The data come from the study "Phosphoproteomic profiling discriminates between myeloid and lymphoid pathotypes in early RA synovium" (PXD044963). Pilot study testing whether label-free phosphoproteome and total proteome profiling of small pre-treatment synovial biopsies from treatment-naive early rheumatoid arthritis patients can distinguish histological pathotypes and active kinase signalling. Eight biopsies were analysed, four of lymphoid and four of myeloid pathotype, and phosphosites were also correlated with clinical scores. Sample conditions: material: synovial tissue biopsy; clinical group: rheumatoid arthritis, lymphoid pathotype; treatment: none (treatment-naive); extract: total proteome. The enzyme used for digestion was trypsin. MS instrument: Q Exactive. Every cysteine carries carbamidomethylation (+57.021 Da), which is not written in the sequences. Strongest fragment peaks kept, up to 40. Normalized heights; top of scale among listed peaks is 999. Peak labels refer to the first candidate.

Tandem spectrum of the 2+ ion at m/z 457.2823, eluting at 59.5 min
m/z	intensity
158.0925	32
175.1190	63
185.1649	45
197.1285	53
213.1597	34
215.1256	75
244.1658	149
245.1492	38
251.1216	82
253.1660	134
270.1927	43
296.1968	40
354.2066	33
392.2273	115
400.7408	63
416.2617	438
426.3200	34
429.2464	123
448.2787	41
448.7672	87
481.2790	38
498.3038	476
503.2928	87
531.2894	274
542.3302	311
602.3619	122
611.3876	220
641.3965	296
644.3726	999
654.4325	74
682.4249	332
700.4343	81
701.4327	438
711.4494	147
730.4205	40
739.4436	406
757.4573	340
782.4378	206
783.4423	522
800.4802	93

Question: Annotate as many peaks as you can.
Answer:
y5	644.3726
y6-NH3	783.4423
b4	498.3038
y3	416.2617
b6	739.4436
b5	611.3876
a6	711.4494
b2-NH3	253.1660
y6-NH3^2+	392.2273
y6	800.4802
precursor-NH3^2+	448.7672
y6^2+	400.7408
y1	175.1190
b2	270.1927
precursor-H2O^2+	448.2787
b4-NH3	481.2790
y1-NH3	158.0925

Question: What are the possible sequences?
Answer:
1. LRVELQR: good